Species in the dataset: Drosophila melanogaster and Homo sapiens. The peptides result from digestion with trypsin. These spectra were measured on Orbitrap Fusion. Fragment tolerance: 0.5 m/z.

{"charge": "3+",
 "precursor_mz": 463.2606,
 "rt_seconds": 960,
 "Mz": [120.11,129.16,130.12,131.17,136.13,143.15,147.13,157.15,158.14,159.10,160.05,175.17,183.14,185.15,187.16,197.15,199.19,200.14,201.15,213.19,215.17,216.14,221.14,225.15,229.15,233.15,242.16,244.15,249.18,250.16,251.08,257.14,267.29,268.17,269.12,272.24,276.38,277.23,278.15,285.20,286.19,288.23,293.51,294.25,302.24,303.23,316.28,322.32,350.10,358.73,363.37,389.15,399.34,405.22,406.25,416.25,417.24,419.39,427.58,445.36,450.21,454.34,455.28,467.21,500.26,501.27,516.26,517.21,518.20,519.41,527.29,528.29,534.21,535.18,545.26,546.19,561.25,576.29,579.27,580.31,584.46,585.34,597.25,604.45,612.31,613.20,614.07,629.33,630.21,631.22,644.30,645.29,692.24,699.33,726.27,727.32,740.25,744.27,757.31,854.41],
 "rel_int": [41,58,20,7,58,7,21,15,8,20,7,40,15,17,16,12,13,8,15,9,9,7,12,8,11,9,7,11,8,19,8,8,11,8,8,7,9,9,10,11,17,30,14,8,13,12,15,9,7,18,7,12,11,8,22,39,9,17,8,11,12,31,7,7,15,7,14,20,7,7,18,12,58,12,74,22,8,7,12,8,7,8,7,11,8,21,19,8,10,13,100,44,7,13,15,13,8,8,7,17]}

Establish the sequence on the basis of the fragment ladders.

Charge 3+ and m/z 463.2606 put the neutral mass of the precursor at 1386.760 Da.

Start at 19.018 (water plus a proton) and follow the y series from the C-terminus:
y1 175.17: +156.15 = R
y3 416.25: +241.08 = a mass that would fit K/Q + L/I
y4 545.26: +129.01 = E
y5 644.30: +99.04 = V
y7 854.41: +210.11 = a mass that would fit L/I + P
Interval from the last y ion to the full peptide (MH+): 533.36 = a stretch that the mass alone does not identify

Start at 1.007 (a proton) and follow the b series from the N-terminus:
b2 278.15: +277.14 = a mass that would fit N + Y
b3 406.25: +128.10 = K/Q
b4 534.21: +127.96 = K/Q
b5 631.22: +97.01 = P
b6 744.27: +113.05 = L/I

Together the steps give (277.14 Da)(K/Q)(K/Q)PLVE(241.08 Da)R, with each open stretch written as its mass. Read L as L or I.

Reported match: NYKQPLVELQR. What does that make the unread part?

- NY: calculated 277.106, observed 277.14
- LQ: calculated 241.143, observed 241.08
The whole peptide comes to 1386.762 Da, against 1386.760 measured.

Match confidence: 0.99
Ions assigned:
mz,ion
175.17,y(1)
416.25,y(3)
545.26,y(4)
644.30,y(5)
854.41,y(7)
278.15,b(2)
406.25,b(3)
534.21,b(4)
631.22,b(5)
316.28,b(5)(2+)
744.27,b(6)
527.29,y(4)-H2O
389.15,b(3)-NH3
516.26,b(4)-H2O
517.21,b(4)-NH3
136.13,Imm-Y
417.24,y(3) 13C
518.20,b(4)-NH3 13C
535.18,b(4) 13C
546.19,y(4) 13C
645.29,y(5) 13C